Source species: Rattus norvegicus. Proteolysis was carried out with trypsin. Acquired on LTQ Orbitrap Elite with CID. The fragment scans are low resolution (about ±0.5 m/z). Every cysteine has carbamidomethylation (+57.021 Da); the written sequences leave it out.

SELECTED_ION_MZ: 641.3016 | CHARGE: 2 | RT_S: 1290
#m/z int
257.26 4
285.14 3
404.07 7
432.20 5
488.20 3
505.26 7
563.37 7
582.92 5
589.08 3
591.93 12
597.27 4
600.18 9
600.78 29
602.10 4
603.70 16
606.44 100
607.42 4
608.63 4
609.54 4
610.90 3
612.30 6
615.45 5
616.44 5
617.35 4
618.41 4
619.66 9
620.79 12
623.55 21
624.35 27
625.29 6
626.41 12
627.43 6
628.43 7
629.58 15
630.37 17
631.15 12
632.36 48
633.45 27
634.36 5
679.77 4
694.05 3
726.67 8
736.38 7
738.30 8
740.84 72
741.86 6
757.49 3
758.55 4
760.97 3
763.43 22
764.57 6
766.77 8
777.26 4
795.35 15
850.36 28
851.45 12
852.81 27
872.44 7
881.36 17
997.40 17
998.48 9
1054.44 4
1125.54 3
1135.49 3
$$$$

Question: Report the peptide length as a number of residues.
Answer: Its length is 12 residues.

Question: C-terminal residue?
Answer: Lysine, written K.

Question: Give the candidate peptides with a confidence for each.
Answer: {"VGGAFSEETEQK": "confident"}

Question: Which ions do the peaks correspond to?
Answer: 285.14 -> b4, 432.20 -> b5, 488.20 -> y4-NH3, 505.26 -> y4, 563.37 -> y10(2+), 591.93 -> y11(2+), 630.37 -> b7-H2O, 632.36 -> p-H2O(2+), 763.43 -> y6, 764.57 -> y6+i, 777.26 -> b8, 850.36 -> y7, 851.45 -> y7+i, 997.40 -> y8, 998.48 -> y8+i, 1125.54 -> y10, 1135.49 -> b11

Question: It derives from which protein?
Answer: Lysyl oxidase homolog 2 (Loxl2, B5DF27), residues 750 to 761; it is shared, with other genes numbering 1.

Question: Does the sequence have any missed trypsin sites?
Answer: There are none.

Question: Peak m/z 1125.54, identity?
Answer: m/z 1125.54: y10, the last 10 residues (GAFSEETEQK), charge 1+.